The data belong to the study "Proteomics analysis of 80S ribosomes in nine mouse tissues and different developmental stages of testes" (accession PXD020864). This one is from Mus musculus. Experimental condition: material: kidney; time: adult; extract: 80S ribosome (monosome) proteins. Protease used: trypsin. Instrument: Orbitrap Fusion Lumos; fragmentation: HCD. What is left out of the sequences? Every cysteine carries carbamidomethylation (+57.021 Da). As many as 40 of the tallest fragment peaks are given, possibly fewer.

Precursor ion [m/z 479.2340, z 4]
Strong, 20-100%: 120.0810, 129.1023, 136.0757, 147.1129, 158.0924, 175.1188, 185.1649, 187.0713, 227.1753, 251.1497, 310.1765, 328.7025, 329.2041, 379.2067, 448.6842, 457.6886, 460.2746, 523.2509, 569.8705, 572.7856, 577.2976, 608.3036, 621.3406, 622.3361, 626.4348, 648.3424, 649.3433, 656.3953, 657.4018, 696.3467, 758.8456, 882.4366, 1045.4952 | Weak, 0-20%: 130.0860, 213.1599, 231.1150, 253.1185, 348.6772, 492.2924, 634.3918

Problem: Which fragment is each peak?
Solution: 147.11 -> y_1 +K | 310.18 -> y_2 +Y | 882.44 -> y_6 | 1045.50 -> y_7 +Y | 523.25 -> y_7^2 | 572.79 -> y_8^2 +V | 608.30 -> y_9^2 +A | 758.85 -> y_12^2 +DGE | 213.16 -> b_2 +LV | 129.10 -> y_1-H2O | 130.09 -> y_1-NH3 | 185.16 -> a_2 | 120.08 -> imm(F) | 136.08 -> imm(Y)

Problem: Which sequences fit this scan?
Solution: LVNADGEAVYCKFHYK
Reliability: near certain
Probable co-eluting peptide: IHQIEYAMEAVK [z=3] - 251.15 -> b_2 | 379.21 -> b_3 | 492.29 -> b_4 | 621.34 -> b_5 | 648.34 -> y_6